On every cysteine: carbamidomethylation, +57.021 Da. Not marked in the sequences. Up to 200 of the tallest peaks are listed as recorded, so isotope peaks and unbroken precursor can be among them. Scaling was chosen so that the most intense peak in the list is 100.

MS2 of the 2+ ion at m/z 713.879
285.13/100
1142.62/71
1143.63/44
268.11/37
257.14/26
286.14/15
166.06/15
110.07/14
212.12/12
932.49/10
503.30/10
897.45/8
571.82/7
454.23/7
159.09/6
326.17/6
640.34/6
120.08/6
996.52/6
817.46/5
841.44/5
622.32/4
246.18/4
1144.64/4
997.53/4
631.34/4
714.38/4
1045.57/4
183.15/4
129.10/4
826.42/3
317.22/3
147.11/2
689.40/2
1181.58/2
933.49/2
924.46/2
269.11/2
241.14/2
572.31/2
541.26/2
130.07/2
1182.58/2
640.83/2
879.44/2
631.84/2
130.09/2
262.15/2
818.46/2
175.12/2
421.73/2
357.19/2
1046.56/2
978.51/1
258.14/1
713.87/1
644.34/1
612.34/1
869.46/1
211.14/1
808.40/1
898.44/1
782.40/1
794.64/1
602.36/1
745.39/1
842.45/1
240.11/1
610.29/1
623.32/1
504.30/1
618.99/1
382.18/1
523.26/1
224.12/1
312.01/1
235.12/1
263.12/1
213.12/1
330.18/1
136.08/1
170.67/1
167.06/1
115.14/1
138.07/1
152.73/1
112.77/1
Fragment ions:
* 110.07 = imm(H)
* 120.08 = imm(F)
* 129.10 = y1-H2O
* 130.09 = y1-NH3
* 147.11 = y1
* 159.09 = imm(W)
* 183.15 = internal-PL-CO
* 211.14 = internal-PL
* 235.12 = internal-HP
* 246.18 = y2
* 257.14 = a2
* 258.14 = a2 M+1
* 285.13 = b2
* 286.14 = b2 M+1
* 317.22 = y3
* 326.17 = internal-PLD
* 357.19 = internal-VWA
* 382.18 = b3
* 454.23 = internal-PLDQ
* 503.30 = y4
* 504.30 = y4 M+1
* 541.26 = internal-PLDQS
* 571.82 = y10(2+)
* 602.36 = y5
* 610.29 = b5
* 631.34 = y11-H2O(2+)
* 631.84 = y11-H2O(2+) M+1
* 640.34 = y11(2+)
* 640.83 = b11(2+)
* 689.40 = y6
* 817.46 = y7
* 818.46 = y7 M+1
* 924.46 = b8
* 932.49 = y8
* 933.49 = y8 M+1
* 1045.57 = y9
* 1046.56 = y9 M+1
* 1142.62 = y10
* 1143.63 = y10 M+1
* 1144.64 = y10 M+2
* 1181.58 = b10
* 1182.58 = b10 M+1
What it could be:
#1 FHPLDQSVWAVK - 99%
Chemical formula: C68H99N17O17
Calculated mass: 1425.7405 Da
Backbone bonds with an ion: 11 of 11
Source protein: Oxysterol-binding protein-related protein 5 (OSBPL5, Q9H0X9)
Residues: 191-202
Organism: Homo sapiens
Observed mass: 1425.743 Da

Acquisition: Sampled organism(s): Homo sapiens. Ion dissociation was performed by HCD.